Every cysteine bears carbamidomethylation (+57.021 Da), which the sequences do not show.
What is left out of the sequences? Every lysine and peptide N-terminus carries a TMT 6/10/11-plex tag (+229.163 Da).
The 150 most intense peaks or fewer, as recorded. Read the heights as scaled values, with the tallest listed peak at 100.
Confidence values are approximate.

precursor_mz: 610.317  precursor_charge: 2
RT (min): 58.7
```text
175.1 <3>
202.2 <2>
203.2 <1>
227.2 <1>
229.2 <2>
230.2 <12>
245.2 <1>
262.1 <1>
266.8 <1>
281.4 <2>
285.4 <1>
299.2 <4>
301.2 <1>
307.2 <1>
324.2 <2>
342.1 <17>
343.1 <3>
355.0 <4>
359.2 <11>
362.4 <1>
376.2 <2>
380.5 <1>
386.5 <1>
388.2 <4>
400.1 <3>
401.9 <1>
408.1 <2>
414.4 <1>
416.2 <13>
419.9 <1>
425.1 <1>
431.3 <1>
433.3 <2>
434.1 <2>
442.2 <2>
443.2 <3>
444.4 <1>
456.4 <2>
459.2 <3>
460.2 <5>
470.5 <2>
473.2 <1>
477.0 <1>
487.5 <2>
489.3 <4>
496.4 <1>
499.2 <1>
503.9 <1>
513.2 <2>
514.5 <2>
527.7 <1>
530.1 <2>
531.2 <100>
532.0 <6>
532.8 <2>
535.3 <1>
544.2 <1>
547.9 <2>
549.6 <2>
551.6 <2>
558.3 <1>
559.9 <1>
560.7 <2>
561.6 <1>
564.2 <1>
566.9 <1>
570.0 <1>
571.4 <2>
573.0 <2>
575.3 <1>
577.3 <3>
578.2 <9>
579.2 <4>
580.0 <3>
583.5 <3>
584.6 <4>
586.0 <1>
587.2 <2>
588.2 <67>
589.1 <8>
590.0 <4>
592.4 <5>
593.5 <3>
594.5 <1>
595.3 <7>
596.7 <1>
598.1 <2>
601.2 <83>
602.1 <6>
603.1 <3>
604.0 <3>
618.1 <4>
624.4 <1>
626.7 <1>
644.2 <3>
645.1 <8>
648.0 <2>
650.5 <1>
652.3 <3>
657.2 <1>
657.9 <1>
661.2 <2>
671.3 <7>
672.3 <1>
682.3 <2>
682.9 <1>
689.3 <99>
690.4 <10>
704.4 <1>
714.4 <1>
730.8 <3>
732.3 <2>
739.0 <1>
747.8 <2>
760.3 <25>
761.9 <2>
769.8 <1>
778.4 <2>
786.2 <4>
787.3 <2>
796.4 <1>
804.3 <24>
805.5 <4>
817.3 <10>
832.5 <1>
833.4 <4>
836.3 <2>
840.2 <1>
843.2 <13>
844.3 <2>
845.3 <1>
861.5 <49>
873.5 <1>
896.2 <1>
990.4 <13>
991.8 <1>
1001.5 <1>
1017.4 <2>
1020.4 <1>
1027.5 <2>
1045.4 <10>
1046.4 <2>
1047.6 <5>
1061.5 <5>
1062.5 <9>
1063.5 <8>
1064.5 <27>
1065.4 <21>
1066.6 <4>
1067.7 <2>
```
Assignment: WDSAATPSR, 99%
PTMs: only the fixed ones | Elemental formula: C50[13C]4H83N14[15N]O17 | Calculated monoisotopic mass: 1218.6196 Da | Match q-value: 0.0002 | Protein's organism: Paratrimastix pyriformis | Precursor neutral mass: 1218.619 Da | Residues the ladder does not order: S3-A5, P7-S8
Ions assigned: y1 +R at 175.1; y3 +PS at 359.2; y4 +T at 460.2; y7 +SAA at 689.3; y8 +D at 804.3; b1 +W at 416.2; b5 at 760.3; b6 +T at 861.5; b8 +PS at 1045.4; y3-17 at 342.1; y4-18 at 442.2; y4-17 at 443.2; b6-18 at 843.2; a1 at 388.2; a5 at 732.3; a6 at 833.4; b2 or y5 at 531.2; parent-18(2+) at 601.2; y7 M+1 at 690.4; y8 M+1 at 805.5; b6-18 M+1 at 844.3; b8 M+1 at 1046.4

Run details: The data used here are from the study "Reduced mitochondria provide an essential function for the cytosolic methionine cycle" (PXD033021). Taxon: Paratrimastix pyriformis. Sample details: material: cells; tmt channels: differential centrifugation subcellular fractions (LOPIT). Proteolysis: trypsin. Acquisition: CID on Orbitrap Fusion. Fragment tolerance: 0.5 m/z.